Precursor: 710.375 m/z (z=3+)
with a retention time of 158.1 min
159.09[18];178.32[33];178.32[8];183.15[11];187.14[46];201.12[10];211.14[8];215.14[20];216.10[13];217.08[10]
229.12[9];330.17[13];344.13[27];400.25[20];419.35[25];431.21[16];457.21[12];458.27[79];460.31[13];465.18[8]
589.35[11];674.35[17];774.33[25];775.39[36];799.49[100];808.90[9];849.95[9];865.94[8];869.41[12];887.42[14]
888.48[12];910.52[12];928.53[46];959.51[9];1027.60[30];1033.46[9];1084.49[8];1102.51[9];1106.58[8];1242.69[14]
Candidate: TLDTPM[Oxidation]DIAQVEPLESILK
ID confidence: 99%
Mods: oxidation on M6
Theoretical neutral mass: 2128.0973 Da
Matched intensity: 50%
Bond coverage: 9 of 18
Measured neutral mass: 2128.103 Da
Stretches of unproven order: T1-L2, P5-Q10, P13-L14, I17-K19
Fragment ions: 183.15 internal PL-CO, 187.14 y3++, 201.12 internal SI, 211.14 internal PL, 215.14 b2, 217.08 internal DT, 229.12 internal LD, 330.17 b3, 400.25 y7++, 431.21 b4, 460.31 y4, 589.35 y5, 799.49 y7, 849.95 y15++, 910.52 y8-H2O, 928.53 y8, 1027.60 y9, 1084.49 b10-H2O, 1102.51 b10
Likely also present: DYWKPEDVKIDNLIFAITTDPSVR/4 at m/z 709.62, with 458.27 y4, 465.18 b3, 674.35 y6, 775.39 y7, 888.48 y8, 959.51 y9, 1033.46 b8, 1106.58 y10

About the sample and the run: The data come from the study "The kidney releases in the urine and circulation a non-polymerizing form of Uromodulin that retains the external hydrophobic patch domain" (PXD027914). Conditions of this sample: organism: Homo sapiens; method: Orbitrap Fusion Lumos, trypsin digest, EThcD. Proteolysis was carried out with trypsin. Fragmentation type: HCD.